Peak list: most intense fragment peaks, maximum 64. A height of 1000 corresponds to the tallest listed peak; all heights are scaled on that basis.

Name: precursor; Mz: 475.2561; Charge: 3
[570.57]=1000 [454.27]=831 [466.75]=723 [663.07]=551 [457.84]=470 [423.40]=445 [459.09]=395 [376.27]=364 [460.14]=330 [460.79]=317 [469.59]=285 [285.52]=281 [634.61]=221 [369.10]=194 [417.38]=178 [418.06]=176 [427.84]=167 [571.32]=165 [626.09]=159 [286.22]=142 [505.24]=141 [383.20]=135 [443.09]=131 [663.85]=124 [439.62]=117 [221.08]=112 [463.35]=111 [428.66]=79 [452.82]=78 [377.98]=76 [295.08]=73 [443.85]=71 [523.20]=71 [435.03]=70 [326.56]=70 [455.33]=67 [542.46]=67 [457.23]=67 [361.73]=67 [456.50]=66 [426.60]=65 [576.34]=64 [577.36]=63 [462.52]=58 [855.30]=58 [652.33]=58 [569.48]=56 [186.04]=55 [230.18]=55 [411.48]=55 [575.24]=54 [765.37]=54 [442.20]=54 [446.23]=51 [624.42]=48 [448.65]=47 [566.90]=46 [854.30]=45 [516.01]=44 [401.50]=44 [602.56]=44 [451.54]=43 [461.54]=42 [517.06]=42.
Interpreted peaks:
376.27: y1
423.40: y9^3
427.84: b8^2
469.59: precursor-H2O^3
505.24: b5
570.57: y3 or y8^2
602.56: b6
634.61: y9^2
663.07: y10^2
854.30: b8
Candidate: VGQGYPHDPPK[TMT6plex] [almost certain]
Modifications: a TMT 6/10/11-plex tag on K11
Formula: C62[13C]4H99N16[15N]O18
Monoisotopic mass: 1422.7459 Da
Mass error: +0.4 ppm
Matched intensity: 31%
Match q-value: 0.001
Protein: NEDD8-conjugating enzyme Ubc12 (UBE2M, P61081)
Organism: Homo sapiens
Precursor neutral mass: 1422.746 Da
Order not fixed by the main ion series: Q3-Y5, H7-D8

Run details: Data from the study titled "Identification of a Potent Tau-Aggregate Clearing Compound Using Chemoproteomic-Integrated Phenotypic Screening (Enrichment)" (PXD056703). The sample was prepared from Homo sapiens. Conditions of this sample: strain: SH-SY5Y; material: cell lysate; extract: streptavidin enrichment of probe-labelled proteins. Digestion of the proteins employed trypsin. For these measurements the instrument was Orbitrap Fusion Lumos and fragmentation was done by CID. The fragment scans are low resolution (about ±0.5 m/z).